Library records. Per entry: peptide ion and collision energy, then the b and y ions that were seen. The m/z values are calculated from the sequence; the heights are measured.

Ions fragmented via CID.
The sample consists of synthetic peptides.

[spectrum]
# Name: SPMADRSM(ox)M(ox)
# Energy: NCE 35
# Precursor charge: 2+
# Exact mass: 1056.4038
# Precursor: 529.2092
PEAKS
166.053 : 26% (y1+)
185.092 : 13% (b2+)
313.089 : 12% (y2+)
316.133 : 15% (b3+)
336.128 : 1% (y5++)
371.647 : 3% (y6++)
373.169 : 1% (b7++)
387.170 : 31% (b4+)
400.121 : 17% (y3+)
437.167 : 93% (y7++)
446.686 : 20% (b8++)
485.693 : 66% (y8++)
502.197 : 21% (b5+)
556.222 : 23% (y4+)
658.298 : 22% (b6+)
671.249 : 73% (y5+)
742.286 : 100% (y6+)
745.330 : 25% (b7+)
873.326 : 56% (y7+)
892.365 : 57% (b8+)
970.379 : 1% (y8+)

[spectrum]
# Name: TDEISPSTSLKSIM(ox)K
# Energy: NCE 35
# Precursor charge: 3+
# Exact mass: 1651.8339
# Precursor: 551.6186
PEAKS
204.120 : 1% (y3++)
217.082 : 12% (b2+)
294.148 : 1% (y2+)
346.124 : 10% (b3+)
368.225 : 1% (y6++)
407.232 : 1% (y3+)
411.741 : 1% (y7++)
459.209 : 7% (b4+)
494.264 : 2% (y4+)
505.781 : 1% (y9++)
546.241 : 6% (b5+)
597.824 : 75% (y11++)
622.359 : 2% (y5+)
623.812 : 1% (b12++)
643.293 : 1% (b6+)
654.366 : 45% (y12++)
680.354 : 1% (b13++)
718.887 : 100% (y13++)
730.325 : 1% (b7+)
735.443 : 2% (y6+)
776.400 : 11% (y14++)
822.475 : 1% (y7+)
831.373 : 1% (b8+)
918.405 : 1% (b9+)
923.523 : 1% (y8+)
1031.489 : 1% (b10+)
1107.608 : 1% (y10+)
1194.640 : 1% (y11+)
1307.724 : 1% (y12+)

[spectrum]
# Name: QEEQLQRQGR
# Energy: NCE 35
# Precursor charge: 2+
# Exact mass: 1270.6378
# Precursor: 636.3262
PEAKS
232.140 : 6% (y2+)
258.108 : 15% (b2+)
360.199 : 11% (y3+)
379.225 : 2% (y6++)
387.151 : 2% (b3+)
443.254 : 5% (y7++)
456.730 : 6% (b7++)
507.776 : 68% (y8++)
572.297 : 9% (y9++)
628.294 : 100% (b5+)
644.359 : 4% (y5+)
757.443 : 6% (y6+)
885.501 : 1% (y7+)
912.453 : 6% (b7+)
1014.544 : 5% (y8+)
1040.512 : 8% (b8+)
1097.533 : 4% (b9+)
1143.587 : 6% (y9+)

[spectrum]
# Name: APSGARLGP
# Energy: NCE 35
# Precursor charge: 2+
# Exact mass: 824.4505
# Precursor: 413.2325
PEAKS
116.071 : 1% (y1+)
169.097 : 14% (b2+)
173.092 : 5% (y2+)
256.129 : 6% (b3+)
257.161 : 1% (y5++)
270.648 : 1% (b6++)
286.176 : 4% (y3+)
313.151 : 3% (b4+)
327.190 : 2% (b7++)
329.188 : 19% (y7++)
355.701 : 7% (b8++)
377.714 : 100% (y8++)
384.188 : 7% (b5+)
442.277 : 6% (y4+)
540.289 : 2% (b6+)
570.336 : 14% (y6+)
653.373 : 3% (b7+)
657.368 : 42% (y7+)
710.394 : 8% (b8+)
754.421 : 1% (y8+)

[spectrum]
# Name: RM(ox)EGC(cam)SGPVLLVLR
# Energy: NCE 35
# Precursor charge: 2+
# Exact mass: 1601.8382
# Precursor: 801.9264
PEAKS
288.203 : 4% (y2+)
304.144 : 4% (b2+)
387.271 : 5% (y3+)
397.650 : 2% (b7++)
405.284 : 8% (y7++)
433.186 : 24% (b3+)
446.176 : 2% (b8++)
477.311 : 3% (y9++)
490.208 : 5% (b4+)
495.710 : 3% (b9++)
500.355 : 10% (y4+)
552.252 : 13% (b10++)
557.326 : 3% (y10++)
608.794 : 20% (b11++)
613.440 : 11% (y5+)
650.238 : 6% (b5+)
650.358 : 6% (y12++)
658.328 : 16% (b12++)
712.508 : 7% (y6+)
714.871 : 20% (b13++)
723.876 : 9% (y13++)
737.271 : 46% (b6+)
794.292 : 18% (b7+)
809.561 : 8% (y7+)
866.582 : 23% (y8+)
953.614 : 11% (y9+)
990.413 : 13% (b9+)
1103.497 : 21% (b10+)
1113.645 : 7% (y10+)
1170.666 : 100% (y11+)
1216.581 : 14% (b11+)
1299.709 : 15% (y12+)
1315.650 : 10% (b12+)
1428.734 : 28% (b13+)
1446.744 : 14% (y13+)

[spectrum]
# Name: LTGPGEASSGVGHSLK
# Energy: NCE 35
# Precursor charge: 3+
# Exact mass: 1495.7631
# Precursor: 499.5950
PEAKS
147.113 : 1% (y1+)
174.118 : 1% (y3++)
215.139 : 8% (b2+)
242.648 : 1% (y4++)
260.197 : 1% (y2+)
271.158 : 1% (y5++)
272.160 : 1% (b3+)
347.229 : 1% (y3+)
349.203 : 1% (y7++)
369.213 : 1% (b4+)
392.719 : 2% (y8++)
426.235 : 1% (b5+)
436.235 : 3% (y9++)
471.754 : 6% (y10++)
484.288 : 2% (y4+)
536.275 : 1% (y11++)
541.309 : 2% (y5+)
555.277 : 1% (b6+)
564.786 : 2% (y12++)
613.312 : 11% (y13++)
619.294 : 1% (b14++)
626.314 : 1% (b7+)
640.378 : 1% (y6+)
641.823 : 100% (y14++)
692.347 : 20% (y15++)
697.399 : 9% (y7+)
713.346 : 1% (b8+)
784.431 : 1% (y8+)
800.378 : 1% (b9+)
857.400 : 1% (b10+)
871.463 : 1% (y9+)
942.500 : 1% (y10+)
956.468 : 1% (b11+)
1013.490 : 1% (b12+)
1128.564 : 1% (y12+)
1150.549 : 1% (b13+)

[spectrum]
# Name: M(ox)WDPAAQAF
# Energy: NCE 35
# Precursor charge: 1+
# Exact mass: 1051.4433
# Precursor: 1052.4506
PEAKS
334.122 : 2% (b2+)
365.182 : 1% (y3+)
436.219 : 1% (y4+)
449.149 : 3% (b3+)
507.256 : 1% (y5+)
546.202 : 2% (b4+)
604.309 : 41% (y6+)
617.239 : 10% (b5+)
688.276 : 30% (b6+)
719.336 : 13% (y7+)
816.334 : 56% (b7+)
887.372 : 100% (b8+)
905.415 : 2% (y8+)

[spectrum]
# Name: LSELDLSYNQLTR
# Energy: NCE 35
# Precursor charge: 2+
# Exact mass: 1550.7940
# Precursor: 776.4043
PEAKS
276.167 : 7% (y2+)
330.166 : 9% (b3+)
389.251 : 10% (y3+)
441.227 : 1% (y7++)
443.250 : 8% (b4+)
497.769 : 2% (y8++)
517.309 : 12% (y4+)
555.283 : 2% (y9++)
558.277 : 26% (b5+)
611.825 : 5% (y10++)
631.352 : 56% (y5+)
671.361 : 26% (b6+)
676.346 : 21% (y11++)
719.862 : 11% (y12++)
758.393 : 61% (b7+)
794.416 : 100% (y6+)
881.448 : 96% (y7+)
921.456 : 23% (b8+)
994.532 : 46% (y8+)
1035.499 : 6% (b9+)
1109.559 : 46% (y9+)
1163.558 : 6% (b10+)
1222.643 : 12% (y10+)
1276.642 : 7% (b11+)
1351.685 : 3% (y11+)
1377.690 : 6% (b12+)
1438.717 : 1% (y12+)

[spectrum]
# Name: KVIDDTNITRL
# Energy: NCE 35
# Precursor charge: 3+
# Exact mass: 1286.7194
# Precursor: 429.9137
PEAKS
132.102 : 3% (y1+)
171.131 : 1% (b3++)
195.129 : 1% (y3++)
228.171 : 4% (b2+)
251.671 : 10% (y4++)
286.158 : 1% (b5++)
288.203 : 12% (y2+)
308.692 : 23% (y5++)
336.682 : 19% (b6++)
341.255 : 11% (b3+)
359.216 : 4% (y6++)
389.251 : 100% (y3+)
393.703 : 19% (b7++)
416.730 : 3% (y7++)
450.245 : 41% (b8++)
456.282 : 4% (b4+)
474.243 : 3% (y8++)
500.769 : 4% (b9++)
502.335 : 38% (y4+)
530.785 : 1% (y9++)
571.309 : 14% (b5+)
578.820 : 13% (b10++)
580.320 : 2% (y10++)
616.378 : 14% (y5+)
672.356 : 15% (b6+)
717.425 : 1% (y6+)
786.399 : 34% (b7+)
899.483 : 1% (b8+)
947.479 : 1% (y8+)

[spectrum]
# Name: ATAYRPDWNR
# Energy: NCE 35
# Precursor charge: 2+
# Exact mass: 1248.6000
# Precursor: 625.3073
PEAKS
175.119 : 1% (y1+)
244.129 : 1% (b3+)
282.150 : 1% (b5++)
289.162 : 1% (y2+)
344.164 : 1% (y5++)
388.190 : 1% (b7++)
407.193 : 1% (b4+)
422.215 : 1% (y6++)
475.241 : 99% (y3+)
481.230 : 1% (b8++)
503.746 : 2% (y7++)
538.251 : 1% (b9++)
539.265 : 4% (y8++)
563.294 : 13% (b5+)
590.268 : 4% (y4+)
660.346 : 1% (b6+)
687.321 : 27% (y5+)
775.373 : 100% (b7+)
843.422 : 1% (y6+)
961.453 : 3% (b8+)
1006.485 : 1% (y7+)
1075.496 : 8% (b9+)
1077.522 : 1% (y8+)
1178.570 : 1% (y9+)

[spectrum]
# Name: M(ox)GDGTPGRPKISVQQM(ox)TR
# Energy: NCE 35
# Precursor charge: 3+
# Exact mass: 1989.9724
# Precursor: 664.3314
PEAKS
205.064 : 3% (b2+)
212.105 : 1% (y3++)
276.134 : 1% (y4++)
276.167 : 1% (y2+)
320.091 : 4% (b3+)
340.163 : 2% (y5++)
377.113 : 3% (b4+)
389.697 : 1% (y6++)
423.202 : 2% (y3+)
433.213 : 4% (y7++)
443.198 : 3% (b9++)
478.160 : 7% (b5+)
489.755 : 3% (y8++)
507.245 : 3% (b10++)
551.261 : 5% (y4+)
553.803 : 2% (y9++)
563.787 : 12% (b11++)
575.213 : 5% (b6+)
602.329 : 13% (y10++)
607.303 : 8% (b12++)
632.234 : 33% (b7+)
656.838 : 6% (b13++)
679.319 : 10% (y5+)
680.380 : 4% (y11++)
708.891 : 7% (y12++)
757.417 : 100% (y13++)
778.388 : 5% (y6+)
784.896 : 3% (b15++)
788.336 : 9% (b8+)
807.941 : 8% (y14++)
836.452 : 51% (y15++)
858.414 : 2% (b16++)
865.420 : 11% (y7+)
885.388 : 5% (b9+)
893.965 : 7% (y16++)
922.476 : 8% (y17++)
978.504 : 3% (y8+)
1013.483 : 2% (b10+)
1106.599 : 1% (y9+)
1126.567 : 2% (b11+)
1203.651 : 2% (y10+)
1213.599 : 1% (b12+)

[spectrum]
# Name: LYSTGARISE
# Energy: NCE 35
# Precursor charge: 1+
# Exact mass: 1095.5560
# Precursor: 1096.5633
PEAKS
348.177 : 1% (y3+)
364.187 : 1% (b3+)
465.234 : 1% (b4+)
504.278 : 5% (y4+)
522.256 : 2% (b5+)
575.315 : 14% (y5+)
593.293 : 5% (b6+)
632.336 : 13% (y6+)
733.384 : 23% (y7+)
749.394 : 100% (b7+)
820.416 : 43% (y8+)
862.478 : 17% (b8+)
949.510 : 84% (b9+)
983.479 : 10% (y9+)

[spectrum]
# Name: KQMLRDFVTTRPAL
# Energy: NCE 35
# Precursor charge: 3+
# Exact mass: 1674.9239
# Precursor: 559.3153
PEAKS
203.139 : 1% (y2+)
251.146 : 1% (b4++)
257.161 : 1% (b2+)
279.174 : 1% (y5++)
300.192 : 1% (y3+)
329.698 : 3% (y6++)
379.232 : 1% (y7++)
386.710 : 4% (b6++)
388.201 : 1% (b3+)
456.293 : 1% (y4+)
460.245 : 2% (b7++)
501.285 : 5% (b4+)
509.779 : 10% (b8++)
510.280 : 10% (y9++)
557.341 : 1% (y5+)
588.330 : 2% (y10++)
610.826 : 1% (b10++)
644.872 : 7% (y11++)
657.386 : 1% (b5+)
658.388 : 17% (y6+)
688.877 : 3% (b11++)
710.392 : 24% (y12++)
737.403 : 1% (b12++)
757.457 : 3% (y7+)
772.413 : 6% (b6+)
772.922 : 6% (b13++)
774.422 : 100% (y13++)
904.525 : 5% (y8+)
919.482 : 1% (b7+)
1018.550 : 1% (b8+)
1019.552 : 1% (y9+)
1288.737 : 1% (y11+)

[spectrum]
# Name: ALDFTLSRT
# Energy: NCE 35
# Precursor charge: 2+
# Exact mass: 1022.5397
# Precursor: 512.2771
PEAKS
185.128 : 4% (b2+)
276.167 : 4% (y2+)
300.155 : 5% (b3+)
363.199 : 11% (y3+)
420.217 : 2% (y7++)
447.224 : 4% (b4+)
452.748 : 100% (b8++)
476.283 : 8% (y4+)
548.271 : 5% (b5+)
577.330 : 10% (y5+)
661.356 : 6% (b6+)
724.399 : 6% (y6+)
748.388 : 3% (b7+)
839.426 : 13% (y7+)
904.489 : 20% (b8+)